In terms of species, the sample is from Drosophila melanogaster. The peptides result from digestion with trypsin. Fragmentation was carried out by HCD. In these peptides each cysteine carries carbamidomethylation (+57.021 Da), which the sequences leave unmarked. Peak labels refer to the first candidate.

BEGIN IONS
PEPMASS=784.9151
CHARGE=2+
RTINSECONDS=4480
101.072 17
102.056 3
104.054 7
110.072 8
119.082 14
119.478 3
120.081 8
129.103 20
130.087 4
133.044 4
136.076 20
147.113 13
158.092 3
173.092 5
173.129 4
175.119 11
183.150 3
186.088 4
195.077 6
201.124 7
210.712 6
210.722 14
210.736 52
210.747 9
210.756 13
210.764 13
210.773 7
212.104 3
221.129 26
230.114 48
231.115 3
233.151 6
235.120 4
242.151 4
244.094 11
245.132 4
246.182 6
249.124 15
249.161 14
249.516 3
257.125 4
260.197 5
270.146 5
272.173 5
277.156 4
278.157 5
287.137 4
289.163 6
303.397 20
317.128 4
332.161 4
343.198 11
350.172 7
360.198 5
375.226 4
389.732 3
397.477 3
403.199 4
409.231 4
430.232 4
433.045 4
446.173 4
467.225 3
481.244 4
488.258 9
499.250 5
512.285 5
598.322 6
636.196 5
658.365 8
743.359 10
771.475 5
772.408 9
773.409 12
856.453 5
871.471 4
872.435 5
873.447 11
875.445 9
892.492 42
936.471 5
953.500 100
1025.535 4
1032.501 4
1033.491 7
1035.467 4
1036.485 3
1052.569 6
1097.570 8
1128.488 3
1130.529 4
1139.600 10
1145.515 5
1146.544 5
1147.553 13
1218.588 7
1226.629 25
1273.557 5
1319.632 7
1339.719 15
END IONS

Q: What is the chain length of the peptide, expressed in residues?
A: Length: 14 residues.

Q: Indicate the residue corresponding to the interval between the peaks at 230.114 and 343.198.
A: The difference is 113.084, which corresponds to leucine or isoleucine (L/I), residue mass 113.084.

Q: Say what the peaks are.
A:
175.119	y1
272.173	y2
409.231	y3
743.359	y6
856.453	y7
953.500	y8
1052.569	y9
1139.600	y10
1226.629	y11
1339.719	y12
230.114	b2
343.198	b3
430.232	b4
158.092	y1-NH3
936.471	y8-NH3
212.104	b2-H2O
499.250	b5-H2O
598.322	b6-H2O
101.072	immonium Q
110.072	immonium H
136.076	immonium Y

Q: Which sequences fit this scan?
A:
  TQISSVPLGYNHPR (high)